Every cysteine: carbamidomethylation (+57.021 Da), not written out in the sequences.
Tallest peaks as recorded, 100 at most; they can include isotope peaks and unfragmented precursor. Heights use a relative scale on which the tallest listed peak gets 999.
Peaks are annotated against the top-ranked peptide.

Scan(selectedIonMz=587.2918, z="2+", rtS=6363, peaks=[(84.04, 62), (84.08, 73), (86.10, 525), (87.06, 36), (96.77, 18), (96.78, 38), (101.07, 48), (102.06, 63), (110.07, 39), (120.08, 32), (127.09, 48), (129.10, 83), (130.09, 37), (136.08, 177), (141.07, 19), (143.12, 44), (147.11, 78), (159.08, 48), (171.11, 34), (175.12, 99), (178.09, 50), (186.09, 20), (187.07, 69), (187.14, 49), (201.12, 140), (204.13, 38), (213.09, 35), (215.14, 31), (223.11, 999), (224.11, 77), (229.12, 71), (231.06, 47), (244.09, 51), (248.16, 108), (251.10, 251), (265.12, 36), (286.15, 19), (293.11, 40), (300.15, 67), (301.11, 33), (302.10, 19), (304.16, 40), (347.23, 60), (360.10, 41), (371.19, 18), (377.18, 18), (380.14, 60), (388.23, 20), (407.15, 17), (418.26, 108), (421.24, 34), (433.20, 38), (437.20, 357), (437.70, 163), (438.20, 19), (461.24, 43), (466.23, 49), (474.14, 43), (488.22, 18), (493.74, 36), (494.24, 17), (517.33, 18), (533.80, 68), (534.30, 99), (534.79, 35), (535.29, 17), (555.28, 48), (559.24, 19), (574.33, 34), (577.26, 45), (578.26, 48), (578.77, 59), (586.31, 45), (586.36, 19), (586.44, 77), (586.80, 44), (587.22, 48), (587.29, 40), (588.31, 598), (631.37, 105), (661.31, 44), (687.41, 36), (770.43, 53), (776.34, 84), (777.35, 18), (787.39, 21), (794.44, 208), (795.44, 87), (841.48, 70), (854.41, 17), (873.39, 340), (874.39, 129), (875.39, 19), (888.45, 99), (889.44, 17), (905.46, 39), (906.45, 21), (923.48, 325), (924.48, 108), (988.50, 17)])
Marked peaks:
147.11 → y1
248.16 → y2
347.23 → y3
418.26 → y4
517.33 → y5
631.37 → y6
794.44 → y7
923.48 → y8
251.10 → b2
380.14 → b3
129.10 → y1-H2O
130.09 → y1-NH3
223.11 → a2
578.77 → precursor-NH3++
587.29 → precursor++
377.18 → internal-YNV
407.15 → internal-EYN
84.04 → E-H2O immonium
84.08 → K-NH3 immonium
87.06 → N immonium
102.06 → E immonium
136.08 → Y immonium
224.11 → a2 iso1
795.44 → y7 iso1
924.48 → y8 iso1
Ranking: {"SYEYNVAVTK": "99%"}
PTMs: none
Chemical formula: C53H80N12O18
Error: -2.0 ppm
Bonds covered: 8 of 9
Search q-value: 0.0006
Neutral mass: 1172.569 Da

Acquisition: Recorded for this sample: organism: Synechococcus; treatment: cyanophage infection. Proteins were subjected to digestion with trypsin. Data were collected with HCD fragmentation on Q Exactive.